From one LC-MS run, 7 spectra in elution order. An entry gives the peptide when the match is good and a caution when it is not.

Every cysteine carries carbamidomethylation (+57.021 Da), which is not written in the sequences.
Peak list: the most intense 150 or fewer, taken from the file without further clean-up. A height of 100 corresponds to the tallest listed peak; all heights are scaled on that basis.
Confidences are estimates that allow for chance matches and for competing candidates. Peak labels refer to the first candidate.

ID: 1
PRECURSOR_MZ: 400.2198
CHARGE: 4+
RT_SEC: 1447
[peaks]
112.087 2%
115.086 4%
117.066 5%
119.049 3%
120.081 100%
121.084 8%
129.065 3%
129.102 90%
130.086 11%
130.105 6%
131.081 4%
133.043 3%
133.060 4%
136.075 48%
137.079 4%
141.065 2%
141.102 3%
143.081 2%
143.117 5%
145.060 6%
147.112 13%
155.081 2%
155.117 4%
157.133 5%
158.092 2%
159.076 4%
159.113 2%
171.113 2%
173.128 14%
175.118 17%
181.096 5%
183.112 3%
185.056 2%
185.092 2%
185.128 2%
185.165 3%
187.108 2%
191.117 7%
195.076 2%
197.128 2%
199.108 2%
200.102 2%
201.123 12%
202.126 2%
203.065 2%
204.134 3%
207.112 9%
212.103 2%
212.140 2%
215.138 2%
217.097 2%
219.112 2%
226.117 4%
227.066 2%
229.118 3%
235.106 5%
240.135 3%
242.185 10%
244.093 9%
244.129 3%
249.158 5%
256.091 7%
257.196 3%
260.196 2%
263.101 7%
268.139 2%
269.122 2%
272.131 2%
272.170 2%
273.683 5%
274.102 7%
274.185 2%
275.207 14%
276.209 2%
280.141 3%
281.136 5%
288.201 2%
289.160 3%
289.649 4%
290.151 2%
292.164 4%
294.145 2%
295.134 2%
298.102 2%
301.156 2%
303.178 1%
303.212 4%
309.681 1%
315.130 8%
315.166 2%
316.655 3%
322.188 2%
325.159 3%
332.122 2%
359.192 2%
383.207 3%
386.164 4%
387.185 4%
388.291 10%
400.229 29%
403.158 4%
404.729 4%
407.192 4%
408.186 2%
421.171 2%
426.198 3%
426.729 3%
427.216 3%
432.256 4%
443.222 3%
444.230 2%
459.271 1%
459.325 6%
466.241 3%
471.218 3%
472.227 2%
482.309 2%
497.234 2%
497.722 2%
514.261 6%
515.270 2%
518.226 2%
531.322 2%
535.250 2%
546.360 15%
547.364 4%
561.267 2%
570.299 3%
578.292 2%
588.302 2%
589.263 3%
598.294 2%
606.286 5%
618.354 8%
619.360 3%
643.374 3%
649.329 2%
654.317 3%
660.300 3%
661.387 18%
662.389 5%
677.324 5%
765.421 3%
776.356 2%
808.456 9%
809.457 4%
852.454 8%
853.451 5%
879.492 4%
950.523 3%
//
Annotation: 147.112 (y1 +K), 275.207 (y2 +K), 388.291 (y3 +L), 459.325 (y4 +A), 546.360 (y5 +S), 273.683 (y5 2+), 661.387 (y6 +D), 808.456 (y7 +F), 404.729 (y7 2+), 879.492 (y8 +A), 950.523 (y9 +A), 129.102 (y1-H2O), 130.086 (y1-NH3), 257.196 (y2-H2O), 643.374 (y6-H2O), 322.188 (y6-H2O 2+), 588.302 (y11-H2O 2+), 561.267 (b10-H2O 2+), 249.158 (a2), 256.091 (int DSA-H2O), 274.102 (int DSA), 290.151 (int AAF), 315.130 (int DQA), 386.164 (int DQAA), 387.185 (int DSAL), 407.192 (int YKD), 421.171 (int AFDS), 443.222 (int KDQA), 535.250 (int YKDQ), 120.081 (imm F), 136.075 (imm Y), 121.084 (imm F iso1), 130.105 (y1-H2O iso1), 137.079 (imm Y iso1), 274.185 (y5 2+ iso1), 276.209 (y2 iso1), 547.364 (y5 iso1), 662.389 (y6 iso1), 809.457 (y7 iso1)
Candidates:
1. IYKDQAAFDSALKK (0.99)

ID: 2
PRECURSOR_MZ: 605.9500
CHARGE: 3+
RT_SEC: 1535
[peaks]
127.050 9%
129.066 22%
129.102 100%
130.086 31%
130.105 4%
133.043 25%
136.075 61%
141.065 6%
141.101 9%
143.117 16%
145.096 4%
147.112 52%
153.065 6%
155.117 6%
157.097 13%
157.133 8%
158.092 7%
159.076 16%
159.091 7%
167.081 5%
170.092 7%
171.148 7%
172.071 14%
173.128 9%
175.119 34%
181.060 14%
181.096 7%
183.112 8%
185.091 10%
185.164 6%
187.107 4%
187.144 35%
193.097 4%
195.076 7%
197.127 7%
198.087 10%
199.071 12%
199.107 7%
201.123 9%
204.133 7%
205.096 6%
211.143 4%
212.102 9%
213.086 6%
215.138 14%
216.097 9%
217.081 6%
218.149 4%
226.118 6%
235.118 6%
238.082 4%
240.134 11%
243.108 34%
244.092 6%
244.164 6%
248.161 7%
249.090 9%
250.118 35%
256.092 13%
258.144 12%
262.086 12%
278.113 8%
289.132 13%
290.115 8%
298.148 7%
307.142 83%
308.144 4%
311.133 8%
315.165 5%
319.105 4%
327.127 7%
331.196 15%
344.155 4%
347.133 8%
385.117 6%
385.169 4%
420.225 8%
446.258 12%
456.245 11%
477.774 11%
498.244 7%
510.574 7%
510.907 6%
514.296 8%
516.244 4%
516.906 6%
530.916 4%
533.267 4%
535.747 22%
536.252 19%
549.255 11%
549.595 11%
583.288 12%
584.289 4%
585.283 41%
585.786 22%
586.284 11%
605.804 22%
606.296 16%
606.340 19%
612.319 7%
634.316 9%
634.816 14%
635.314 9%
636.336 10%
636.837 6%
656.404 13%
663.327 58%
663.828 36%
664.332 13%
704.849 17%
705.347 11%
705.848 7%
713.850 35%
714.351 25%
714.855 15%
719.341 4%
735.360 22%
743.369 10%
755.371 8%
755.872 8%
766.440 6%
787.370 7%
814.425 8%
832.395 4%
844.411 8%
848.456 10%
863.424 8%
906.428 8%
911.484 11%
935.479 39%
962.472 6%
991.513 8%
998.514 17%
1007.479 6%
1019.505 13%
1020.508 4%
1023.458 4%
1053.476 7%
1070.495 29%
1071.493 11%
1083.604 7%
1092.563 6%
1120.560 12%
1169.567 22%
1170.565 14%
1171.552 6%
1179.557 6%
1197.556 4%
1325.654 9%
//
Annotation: 147.112 (y1 +K), 307.142 (y2 +C), 420.225 (y3 +I), 583.288 (y4 +Y), 1070.495 (y8), 535.747 (y8 2+), 1169.567 (y9 +V), 585.283 (y9 2+), 634.816 (y10 2+ +V), 1325.654 (y11 +G), 663.327 (y11 2+), 713.850 (y12 2+ +T), 787.370 (y13 2+ +M[Oxidation]), 129.066 (b2 +AG), 243.108 (b3 +N), 129.102 (y1-H2O), 130.086 (y1-NH3), 289.132 (y2-H2O), 290.115 (y2-NH3), 704.849 (y12-H2O 2+), 755.371 (y13-CH4SO 2+), 240.134 (int TGV-H2O), 258.144 (int TGV), 319.105 (int GNM[Oxidation]), 133.043 (imm C(cam)), 136.075 (imm Y), 130.105 (y1-H2O iso1), 308.144 (y2 iso1), 536.252 (y8 2+ iso1), 584.289 (y4 iso1), 585.786 (y9 2+ iso1), 586.284 (y9 2+ iso2), 635.314 (y10 2+ iso1), 663.828 (y11 2+ iso1), 664.332 (y11 2+ iso2), 705.347 (y12-H2O 2+ iso1), 705.848 (y12-H2O 2+ iso2), 714.351 (y12 2+ iso1), 714.855 (y12 2+ iso2), 755.872 (y13-CH4SO 2+ iso1), 1071.493 (y8 iso1), 1170.565 (y9 iso1)
Candidates:
1. AGNM[Oxidation]TGVVSERDYICK (0.99)
Probably co-isolated: KADQLPLPTTK/2 at m/z 606.35, with 248.161 (y2), 315.165 (b3), 446.258 (y4), 766.440 (b7), 1083.604 (y10)

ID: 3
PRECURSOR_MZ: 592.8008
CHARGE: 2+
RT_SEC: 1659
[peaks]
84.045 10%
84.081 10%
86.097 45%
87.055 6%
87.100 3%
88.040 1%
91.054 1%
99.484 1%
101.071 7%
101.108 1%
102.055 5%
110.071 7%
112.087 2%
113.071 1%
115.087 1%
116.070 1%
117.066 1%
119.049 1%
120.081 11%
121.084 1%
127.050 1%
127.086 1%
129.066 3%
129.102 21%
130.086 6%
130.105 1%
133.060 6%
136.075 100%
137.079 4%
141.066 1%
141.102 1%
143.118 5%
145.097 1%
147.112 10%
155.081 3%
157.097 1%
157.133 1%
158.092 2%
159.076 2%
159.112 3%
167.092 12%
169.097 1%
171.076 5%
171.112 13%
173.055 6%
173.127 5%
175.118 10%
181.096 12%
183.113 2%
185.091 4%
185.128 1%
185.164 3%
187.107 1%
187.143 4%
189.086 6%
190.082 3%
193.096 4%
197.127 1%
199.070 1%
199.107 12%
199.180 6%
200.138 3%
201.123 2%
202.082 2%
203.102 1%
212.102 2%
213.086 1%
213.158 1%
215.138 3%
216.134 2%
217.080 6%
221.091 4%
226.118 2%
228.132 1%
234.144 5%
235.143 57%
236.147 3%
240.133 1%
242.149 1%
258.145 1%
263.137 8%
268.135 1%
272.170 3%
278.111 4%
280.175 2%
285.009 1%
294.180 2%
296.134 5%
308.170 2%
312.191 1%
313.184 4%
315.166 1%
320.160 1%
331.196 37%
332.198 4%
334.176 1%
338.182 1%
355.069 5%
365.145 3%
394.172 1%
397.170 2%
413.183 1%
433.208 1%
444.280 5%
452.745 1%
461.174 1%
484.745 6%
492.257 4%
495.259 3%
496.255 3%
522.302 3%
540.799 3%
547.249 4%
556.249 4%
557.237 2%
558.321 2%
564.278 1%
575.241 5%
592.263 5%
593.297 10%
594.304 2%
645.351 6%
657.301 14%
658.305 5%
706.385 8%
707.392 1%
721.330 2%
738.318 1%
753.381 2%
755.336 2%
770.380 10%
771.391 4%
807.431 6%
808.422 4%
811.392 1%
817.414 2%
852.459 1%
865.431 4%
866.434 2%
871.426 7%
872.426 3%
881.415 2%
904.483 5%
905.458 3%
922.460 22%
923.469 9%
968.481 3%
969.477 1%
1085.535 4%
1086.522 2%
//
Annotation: 147.112 (y1 +K), 234.144 (y2 +S), 331.196 (y3 +P), 444.280 (y4 +L), 558.321 (y5 +N), 645.351 (y6 +S), 808.422 (y7 +Y), 865.431 (y8 +G), 922.460 (y9 +G), 263.137 (b2 +VY), 320.160 (b3 +G), 129.102 (y1-H2O), 130.086 (y1-NH3), 216.134 (y2-H2O), 313.184 (y3-H2O), 235.143 (a2), 157.097 (int PS-CO), 185.091 (int PS), 193.096 (int YG-CO), 200.138 (int NL-CO), 202.082 (int SN), 221.091 (int YG), 228.132 (int NL), 278.111 (int YGG), 315.166 (int SNL), 365.145 (int YSN), 84.081 (imm K-NH3), 86.097 (imm L/I), 87.055 (imm N), 101.108 (imm K), 136.075 (imm Y), 87.100 (imm L/I iso1), 130.105 (y1-H2O iso1), 137.079 (imm Y iso1), 236.147 (a2 iso1), 332.198 (y3 iso1), 866.434 (y8 iso1), 923.469 (y9 iso1)
Candidates:
1. VYGGYSNLPSK (0.99)

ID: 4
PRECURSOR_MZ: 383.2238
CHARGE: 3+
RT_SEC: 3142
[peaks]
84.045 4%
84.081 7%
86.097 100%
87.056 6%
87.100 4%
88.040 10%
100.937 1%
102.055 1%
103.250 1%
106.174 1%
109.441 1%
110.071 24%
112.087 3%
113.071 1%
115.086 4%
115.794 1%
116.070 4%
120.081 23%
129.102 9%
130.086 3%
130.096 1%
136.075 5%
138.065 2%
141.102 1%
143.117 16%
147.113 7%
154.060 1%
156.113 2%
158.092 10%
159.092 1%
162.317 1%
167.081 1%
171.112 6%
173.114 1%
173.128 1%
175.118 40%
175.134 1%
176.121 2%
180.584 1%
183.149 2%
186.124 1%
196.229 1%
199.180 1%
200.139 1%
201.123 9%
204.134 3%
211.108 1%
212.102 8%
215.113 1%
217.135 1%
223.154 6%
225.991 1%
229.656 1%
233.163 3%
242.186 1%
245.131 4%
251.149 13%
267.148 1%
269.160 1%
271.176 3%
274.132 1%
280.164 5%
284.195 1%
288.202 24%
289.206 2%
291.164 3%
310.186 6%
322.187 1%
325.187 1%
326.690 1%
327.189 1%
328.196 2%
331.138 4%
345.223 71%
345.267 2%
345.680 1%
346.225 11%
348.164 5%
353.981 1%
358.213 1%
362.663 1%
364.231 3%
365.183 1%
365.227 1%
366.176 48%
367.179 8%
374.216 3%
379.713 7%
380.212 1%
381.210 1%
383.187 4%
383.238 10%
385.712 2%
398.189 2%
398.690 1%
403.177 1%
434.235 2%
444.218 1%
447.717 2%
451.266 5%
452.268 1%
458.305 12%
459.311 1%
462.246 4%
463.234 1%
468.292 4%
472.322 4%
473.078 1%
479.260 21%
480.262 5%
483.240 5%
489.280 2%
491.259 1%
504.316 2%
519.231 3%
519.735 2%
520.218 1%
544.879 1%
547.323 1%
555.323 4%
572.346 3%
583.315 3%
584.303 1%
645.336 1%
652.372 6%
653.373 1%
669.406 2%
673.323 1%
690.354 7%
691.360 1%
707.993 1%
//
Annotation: 175.118 (y1 +R), 288.202 (y2 +I), 345.223 (y3 +G), 173.114 (y3 2+), 458.305 (y4 +L), 229.656 (y4 2+), 572.346 (y5 +N), 669.406 (y6 +P), 366.176 (b3 +DLH), 479.260 (b4 +L), 690.354 (b6 +PN), 345.680 (b6 2+), 158.092 (y1-NH3), 271.176 (y2-NH3), 328.196 (y3-NH3), 555.323 (y5-NH3), 652.372 (y6-NH3), 326.690 (y6-NH3 2+), 211.108 (b2-H2O), 348.164 (b3-H2O), 673.323 (b6-NH3), 88.040 (a1), 201.123 (a2), 451.266 (a4), 143.117 (int LG-CO), 171.112 (int LG), 212.102 (int PN), 223.154 (int LH-CO), 251.149 (int LH), 284.195 (int LGI), 325.187 (int LPN), 364.231 (int LHL), 462.246 (int HLPN), 86.097 (imm L/I), 87.056 (imm N), 110.071 (imm H), 112.087 (imm R-NH3), 87.100 (imm L/I iso1), 176.121 (y1 iso1), 289.206 (y2 iso1), 327.189 (y6-NH3 2+ iso1), 346.225 (y3 iso1), 367.179 (b3 iso1), 452.268 (a4 iso1), 459.311 (y4 iso1), 480.262 (b4 iso1), 653.373 (y6-NH3 iso1), 691.360 (b6 iso1)
Candidates:
1. DLHLPNLGIR (0.99)

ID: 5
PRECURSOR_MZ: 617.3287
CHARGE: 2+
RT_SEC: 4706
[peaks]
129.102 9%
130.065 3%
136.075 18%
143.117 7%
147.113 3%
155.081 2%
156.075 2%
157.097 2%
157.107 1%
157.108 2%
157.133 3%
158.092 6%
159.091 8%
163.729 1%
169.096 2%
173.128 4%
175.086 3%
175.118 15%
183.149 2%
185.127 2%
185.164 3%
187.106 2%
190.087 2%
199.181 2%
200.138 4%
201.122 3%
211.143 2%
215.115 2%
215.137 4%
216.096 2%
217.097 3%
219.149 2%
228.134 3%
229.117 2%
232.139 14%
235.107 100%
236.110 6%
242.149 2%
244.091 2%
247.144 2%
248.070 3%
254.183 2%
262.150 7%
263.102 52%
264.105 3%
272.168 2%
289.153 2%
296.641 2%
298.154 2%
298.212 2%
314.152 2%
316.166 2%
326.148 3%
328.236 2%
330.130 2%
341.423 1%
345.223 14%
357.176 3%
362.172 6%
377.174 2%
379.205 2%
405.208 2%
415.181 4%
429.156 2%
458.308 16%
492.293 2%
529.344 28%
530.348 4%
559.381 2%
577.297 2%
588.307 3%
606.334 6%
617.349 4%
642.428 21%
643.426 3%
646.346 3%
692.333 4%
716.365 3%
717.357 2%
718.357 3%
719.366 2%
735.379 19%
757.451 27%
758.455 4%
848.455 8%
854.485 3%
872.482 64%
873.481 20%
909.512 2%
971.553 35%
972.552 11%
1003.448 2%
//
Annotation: 175.118 (y1 +R), 232.139 (y2 +G), 345.223 (y3 +L), 458.308 (y4 +L), 529.344 (y5 +A), 642.428 (y6 +L), 757.451 (y7 +D), 872.482 (y8 +D), 971.553 (y9 +V), 263.102 (b2 +DF), 362.172 (b3 +V), 157.108 (y1-H2O), 158.092 (y1-NH3), 215.115 (y2-NH3), 235.107 (a2), 157.133 (int LA-CO), 185.127 (int LA), 201.122 (int DL-CO), 219.149 (int FV-CO), 229.117 (int DL), 247.144 (int FV), 298.212 (int LAL), 330.130 (int VDD), 415.181 (int DDLA), 236.110 (a2 iso1), 264.105 (b2 iso1), 530.348 (y5 iso1), 643.426 (y6 iso1), 758.455 (y7 iso1), 873.481 (y8 iso1), 972.552 (y9 iso1)
Candidates:
1. DFVDDLALLGR (0.99)

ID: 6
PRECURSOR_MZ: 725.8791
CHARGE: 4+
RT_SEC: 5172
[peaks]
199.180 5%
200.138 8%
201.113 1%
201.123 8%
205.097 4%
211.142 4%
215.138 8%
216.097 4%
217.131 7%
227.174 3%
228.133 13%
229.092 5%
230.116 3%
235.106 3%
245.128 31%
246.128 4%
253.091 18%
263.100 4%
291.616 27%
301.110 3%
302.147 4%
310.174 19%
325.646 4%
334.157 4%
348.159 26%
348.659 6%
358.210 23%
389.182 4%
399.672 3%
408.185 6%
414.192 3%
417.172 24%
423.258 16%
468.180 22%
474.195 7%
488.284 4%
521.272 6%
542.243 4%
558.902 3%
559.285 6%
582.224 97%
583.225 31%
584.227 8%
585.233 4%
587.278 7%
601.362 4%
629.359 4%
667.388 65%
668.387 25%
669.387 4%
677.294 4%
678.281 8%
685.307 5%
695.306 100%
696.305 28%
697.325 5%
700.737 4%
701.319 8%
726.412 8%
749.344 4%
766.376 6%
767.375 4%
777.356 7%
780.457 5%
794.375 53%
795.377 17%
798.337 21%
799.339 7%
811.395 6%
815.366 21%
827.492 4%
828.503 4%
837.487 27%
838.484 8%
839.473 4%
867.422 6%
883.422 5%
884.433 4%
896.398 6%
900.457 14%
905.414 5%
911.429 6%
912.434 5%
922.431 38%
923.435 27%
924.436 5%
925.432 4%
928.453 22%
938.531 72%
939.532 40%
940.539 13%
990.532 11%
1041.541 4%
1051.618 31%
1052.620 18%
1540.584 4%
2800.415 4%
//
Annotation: 310.174 (y2 +YK), 423.258 (y3 +L), 667.388 (y5 +PF), 780.457 (y6 +L), 837.487 (y7 +G), 938.531 (y8 +T), 1051.618 (y9 +I), 839.473 (y15 2+), 253.091 (b2 +HD), 468.180 (b4 +SQ), 582.224 (b5 +N), 291.616 (b5 2+), 695.306 (b6 +L), 348.159 (b6 2+), 794.375 (b7 +V), 922.431 (b8 +Q), 677.294 (b6-H2O), 678.281 (b6-NH3), 777.356 (b7-NH3), 389.182 (b7-NH3 2+), 905.414 (b8-NH3), 766.376 (a7), 199.180 (int LI-CO), 200.138 (int NL-CO), 205.097 (int GF), 211.142 (int LP), 215.138 (int IT), 216.097 (int SQ), 217.131 (int PF-CO), 227.174 (int LI), 228.133 (int NL), 229.092 (int NN), 235.106 (int FD-CO), 245.128 (int PF), 263.100 (int FD), 302.147 (int PGF), 358.210 (int LPF), 417.172 (int PGFD), 474.195 (int PGFDG), 521.272 (int PFLY), 587.278 (int PGFDGL), 246.128 (int PF iso1), 348.659 (b6 2+ iso1), 583.225 (b5 iso1), 584.227 (b5 iso2), 585.233 (b5 iso3), 668.387 (y5 iso1), 669.387 (y5 iso2), 696.305 (b6 iso1), 767.375 (a7 iso1), 795.377 (b7 iso1), 838.484 (y7 iso1), 923.435 (b8 iso1), 924.436 (b8 iso2), 925.432 (b8 iso3), 939.532 (y8 iso1), 940.539 (y8 iso2), 1052.620 (y9 iso1)
Candidates:
1. HDSQNLVQPGFDGLNNLITGLPFLYK (0.99)

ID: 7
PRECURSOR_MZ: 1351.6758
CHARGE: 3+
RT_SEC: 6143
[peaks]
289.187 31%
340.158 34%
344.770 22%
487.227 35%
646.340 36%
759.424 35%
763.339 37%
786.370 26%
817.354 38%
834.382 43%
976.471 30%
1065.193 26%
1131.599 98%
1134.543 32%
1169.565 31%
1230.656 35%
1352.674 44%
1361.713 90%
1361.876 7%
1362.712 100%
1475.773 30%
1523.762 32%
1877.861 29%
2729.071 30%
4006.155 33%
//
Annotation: 289.187 (y3 +AAK), 646.340 (y6 +EEV), 759.424 (y7 +I), 1131.599 (y10 +MQI), 1230.656 (y11 +V), 1361.713 (y12 +M), 786.370 (b7), 340.158 (int PNQ), 487.227 (int PNQF), 763.339 (int PNQFEF), 1362.712 (y12 iso1)
Candidates:
1. EVAPNQFEFAPLYGTNTTQIDQNIMVMQIIEEVAAK (0.60)

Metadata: The biological material was derived from Phaeodactylum tricornutum. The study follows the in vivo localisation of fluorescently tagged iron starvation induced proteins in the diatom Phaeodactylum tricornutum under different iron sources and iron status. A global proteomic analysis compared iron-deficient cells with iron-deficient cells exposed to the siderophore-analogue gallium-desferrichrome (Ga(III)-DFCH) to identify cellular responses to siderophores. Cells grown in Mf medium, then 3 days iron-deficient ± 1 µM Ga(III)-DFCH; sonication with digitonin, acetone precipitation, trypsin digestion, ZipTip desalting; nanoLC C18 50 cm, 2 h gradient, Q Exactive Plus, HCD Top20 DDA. Sample details: material: cells. Peptides were produced with trypsin as the protease. MS/MS acquired on Q Exactive Plus.